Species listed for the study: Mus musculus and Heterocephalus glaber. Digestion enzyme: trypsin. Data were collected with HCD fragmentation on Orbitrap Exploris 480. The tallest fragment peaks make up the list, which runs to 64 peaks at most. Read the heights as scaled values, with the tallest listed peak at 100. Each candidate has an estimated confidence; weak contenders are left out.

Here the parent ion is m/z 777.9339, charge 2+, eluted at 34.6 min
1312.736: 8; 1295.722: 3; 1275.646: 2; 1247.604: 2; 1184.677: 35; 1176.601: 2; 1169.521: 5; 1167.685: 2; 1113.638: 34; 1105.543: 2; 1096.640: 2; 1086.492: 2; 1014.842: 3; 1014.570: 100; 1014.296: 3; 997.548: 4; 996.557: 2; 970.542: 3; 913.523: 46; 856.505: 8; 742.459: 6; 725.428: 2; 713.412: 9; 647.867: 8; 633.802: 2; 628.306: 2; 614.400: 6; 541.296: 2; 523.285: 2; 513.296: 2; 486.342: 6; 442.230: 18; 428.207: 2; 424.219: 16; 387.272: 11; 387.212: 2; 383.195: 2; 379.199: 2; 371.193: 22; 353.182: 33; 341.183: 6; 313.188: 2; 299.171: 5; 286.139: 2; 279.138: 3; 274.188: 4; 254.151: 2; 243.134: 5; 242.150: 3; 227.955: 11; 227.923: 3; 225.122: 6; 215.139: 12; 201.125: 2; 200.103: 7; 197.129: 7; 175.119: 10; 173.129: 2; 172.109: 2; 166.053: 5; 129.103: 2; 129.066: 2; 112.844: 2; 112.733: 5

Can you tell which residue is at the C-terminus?
It is arginine (R).

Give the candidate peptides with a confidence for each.
#1 EIQAVTGNQQVLVR - confident, 99%

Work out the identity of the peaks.
| m/z | ion |
|---|---|
| 172.109 | internal-QA-CO |
| 173.129 | internal-VT-CO |
| 175.119 | y1 |
| 200.103 | internal-QA |
| 201.125 | internal-VT |
| 215.139 | a2 |
| 225.122 | b2-H2O |
| 242.150 | internal-IQ |
| 243.134 | b2 |
| 274.188 | y2 |
| 299.171 | internal-QAV |
| 313.188 | internal-IQA |
| 353.182 | b3-H2O |
| 371.193 | b3 |
| 387.272 | y3 |
| 424.219 | b4-H2O |
| 442.230 | b4 |
| 486.342 | y4 |
| 523.285 | b5-H2O |
| 541.296 | b5 |
| 614.400 | y5 |
| 647.867 | y12-H2O^2+ |
| 713.412 | y13^2+ |
| 725.428 | y6-NH3 |
| 742.459 | y6 |
| 856.505 | y7 |
| 913.523 | y8 |
| 996.557 | y9-H2O |
| 997.548 | y9-NH3 |
| 1014.570 | y9 |
| 1113.638 | y10 |
| 1184.677 | y11 |
| 1312.736 | y12 |

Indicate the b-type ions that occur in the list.
b2, b3, b4 and b5.

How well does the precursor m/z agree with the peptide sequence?
m/z calculated: 777.9336. Resulting error: +0.4 ppm.

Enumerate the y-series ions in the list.
y1, y2, y3, y4, y5, y6, y7, y8, y9, y10, y11, y12 and y13.